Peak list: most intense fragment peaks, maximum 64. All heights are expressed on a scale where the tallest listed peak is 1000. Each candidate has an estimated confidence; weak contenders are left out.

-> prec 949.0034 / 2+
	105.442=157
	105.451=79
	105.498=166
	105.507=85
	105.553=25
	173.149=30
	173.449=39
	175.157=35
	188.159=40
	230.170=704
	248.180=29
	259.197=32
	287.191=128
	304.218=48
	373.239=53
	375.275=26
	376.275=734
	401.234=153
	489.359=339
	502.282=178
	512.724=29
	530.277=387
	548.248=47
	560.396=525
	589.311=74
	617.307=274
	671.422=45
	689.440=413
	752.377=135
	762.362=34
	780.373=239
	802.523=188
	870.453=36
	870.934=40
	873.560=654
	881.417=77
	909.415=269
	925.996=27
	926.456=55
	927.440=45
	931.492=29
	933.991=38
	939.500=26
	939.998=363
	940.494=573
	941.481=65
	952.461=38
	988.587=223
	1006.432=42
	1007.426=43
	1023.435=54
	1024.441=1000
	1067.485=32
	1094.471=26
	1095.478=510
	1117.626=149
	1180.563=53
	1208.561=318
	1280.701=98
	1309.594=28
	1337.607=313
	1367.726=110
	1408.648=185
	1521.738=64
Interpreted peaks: 230.17 tag ion | 259.20 a1 | 287.19 b1 | 373.24 a2 | 376.28 y1 | 401.23 b2 | 489.36 y2 | 502.28 a3 | 530.28 b3 | 560.40 y3 | 589.31 a4 | 617.31 b4 | 671.42 y4-H2O | 689.44 y4 | 752.38 a5 | 762.36 b5-H2O | 780.37 b5 | 802.52 y5 | 873.56 y6 | 881.42 a6 | 909.42 b6 | 940.00 prec-H2O++ | 940.49 prec-NH3++ | 988.59 y7 | 1006.43 b7-H2O | 1024.44 b7 | 1067.49 a8 | 1095.48 b8 | 1117.63 y8 | 1180.56 a9 | 1208.56 b9 | 1280.70 y9 | 1337.61 b10 | 1367.73 y10 | 1408.65 b11 | 1521.74 b12
ID: (+229.16)-GNESYEDAIEALK(+229.16)
Match probability: 99%
Modified residues: a TMT 6/10/11-plex tag on the N-terminus and a TMT 6/10/11-plex tag on K13
Monoisotopic mass: 1895.9882 Da
Backbone bonds with an ion: 12 of 12
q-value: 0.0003
Neutral mass: 1895.992 Da
Order taken from the database: none

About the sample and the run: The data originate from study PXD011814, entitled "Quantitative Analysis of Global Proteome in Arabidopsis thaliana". Taxonomy: Arabidopsis thaliana. Conditions of this sample: material: seedling. Proteins were subjected to digestion with trypsin. Instrument: Q Exactive, HCD.